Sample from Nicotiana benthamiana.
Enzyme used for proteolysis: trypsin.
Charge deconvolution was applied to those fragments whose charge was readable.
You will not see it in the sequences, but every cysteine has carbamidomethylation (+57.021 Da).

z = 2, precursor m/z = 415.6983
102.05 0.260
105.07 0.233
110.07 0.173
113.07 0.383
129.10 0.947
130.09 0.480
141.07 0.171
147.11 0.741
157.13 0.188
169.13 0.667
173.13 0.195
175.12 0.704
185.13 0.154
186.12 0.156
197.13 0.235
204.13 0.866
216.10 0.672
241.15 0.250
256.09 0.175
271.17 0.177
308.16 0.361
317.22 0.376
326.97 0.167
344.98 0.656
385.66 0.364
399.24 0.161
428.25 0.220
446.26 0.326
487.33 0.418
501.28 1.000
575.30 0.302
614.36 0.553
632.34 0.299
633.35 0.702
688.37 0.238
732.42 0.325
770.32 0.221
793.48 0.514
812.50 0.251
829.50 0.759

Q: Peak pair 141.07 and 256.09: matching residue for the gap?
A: The match is aspartate (D): gap 115.02, residue mass 115.03.

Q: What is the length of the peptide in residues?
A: 7 residues in total.

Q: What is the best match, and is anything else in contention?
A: [Delta:H(2)C(2)]-NDEELGK (90%)

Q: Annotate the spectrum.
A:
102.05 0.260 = immonium E
105.07 0.233 = unassigned
110.07 0.173 = unassigned
113.07 0.383 = a1
129.10 0.947 = y1-H2O
130.09 0.480 = y1-NH3
141.07 0.171 = b1
147.11 0.741 = y1
157.13 0.188 = unassigned
169.13 0.667 = unassigned
173.13 0.195 = unassigned
175.12 0.704 = unassigned
185.13 0.154 = unassigned
186.12 0.156 = y2-H2O
197.13 0.235 = unassigned
204.13 0.866 = y2
216.10 0.672 = unassigned
241.15 0.250 = unassigned
256.09 0.175 = b2
271.17 0.177 = unassigned
308.16 0.361 = unassigned
317.22 0.376 = y3
326.97 0.167 = unassigned
344.98 0.656 = unassigned
385.66 0.364 = unassigned
399.24 0.161 = unassigned
428.25 0.220 = y4-H2O
446.26 0.326 = y4
487.33 0.418 = unassigned
501.28 1.000 = unassigned
575.30 0.302 = y5
614.36 0.553 = unassigned
632.34 0.299 = unassigned
633.35 0.702 = unassigned
688.37 0.238 = unassigned
732.42 0.325 = unassigned
770.32 0.221 = unassigned
793.48 0.514 = unassigned
812.50 0.251 = unassigned
829.50 0.759 = unassigned

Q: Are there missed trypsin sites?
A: Zero missed sites.